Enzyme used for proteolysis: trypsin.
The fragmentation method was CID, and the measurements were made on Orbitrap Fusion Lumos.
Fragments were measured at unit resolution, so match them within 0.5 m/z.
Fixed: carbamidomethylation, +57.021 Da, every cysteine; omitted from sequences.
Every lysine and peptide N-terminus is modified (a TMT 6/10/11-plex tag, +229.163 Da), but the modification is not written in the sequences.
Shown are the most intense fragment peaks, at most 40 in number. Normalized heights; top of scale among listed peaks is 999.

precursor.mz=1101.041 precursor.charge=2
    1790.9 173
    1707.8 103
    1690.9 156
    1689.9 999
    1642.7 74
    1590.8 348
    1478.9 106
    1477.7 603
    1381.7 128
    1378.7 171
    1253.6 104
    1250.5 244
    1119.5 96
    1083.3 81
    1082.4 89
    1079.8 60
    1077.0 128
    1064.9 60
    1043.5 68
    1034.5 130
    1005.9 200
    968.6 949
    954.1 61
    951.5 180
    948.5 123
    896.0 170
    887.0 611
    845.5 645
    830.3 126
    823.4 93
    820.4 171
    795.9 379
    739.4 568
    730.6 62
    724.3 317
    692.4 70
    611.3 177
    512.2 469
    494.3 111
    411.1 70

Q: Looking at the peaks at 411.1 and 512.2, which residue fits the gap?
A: The distance between the peaks is 101.1, which fits the residue mass of threonine (T), 101.0.

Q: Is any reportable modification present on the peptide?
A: Nope.

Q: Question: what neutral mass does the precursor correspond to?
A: 2200.067 Da, obtained as 2 × (m/z − 1.00728).

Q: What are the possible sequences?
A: YTPTQQGNMQVLVTYGGD
Match confidence: 0.99
Alternative assignments: none in contention

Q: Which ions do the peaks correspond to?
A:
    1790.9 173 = b14
    1707.8 103 = y16
    1690.9 156 = b13 iso1
    1689.9 999 = b13
    1642.7 74 = unknown
    1590.8 348 = b12
    1478.9 106 = b11 iso1
    1477.7 603 = b11
    1381.7 128 = y13
    1378.7 171 = b10
    1253.6 104 = y12
    1250.5 244 = b9
    1119.5 96 = b8
    1083.3 81 = unknown
    1082.4 89 = y10
    1079.8 60 = unknown
    1077.0 128 = unknown
    1064.9 60 = unknown
    1043.5 68 = unknown
    1034.5 130 = unknown
    1005.9 200 = unknown
    968.6 949 = unknown
    954.1 61 = unknown
    951.5 180 = y9
    948.5 123 = b6
    896.0 170 = unknown
    887.0 611 = unknown
    845.5 645 = unknown
    830.3 126 = unknown
    823.4 93 = y8
    820.4 171 = b5
    795.9 379 = unknown
    739.4 568 = unknown
    730.6 62 = unknown
    724.3 317 = y7
    692.4 70 = b4
    611.3 177 = y6
    512.2 469 = y5
    494.3 111 = b2
    411.1 70 = y4

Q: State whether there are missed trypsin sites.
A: Zero missed sites.

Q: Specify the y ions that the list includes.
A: y4, y5, y6, y7, y8, y9, y10, y12, y13 and y16.

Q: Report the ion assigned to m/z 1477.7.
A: The m/z 1477.7 peak is b11, meaning the first 11 residues (YTPTQQGNMQV), charge 1+.

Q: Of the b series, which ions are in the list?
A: b2, b4, b5, b6, b8, b9, b10, b11, b12, b13 and b14.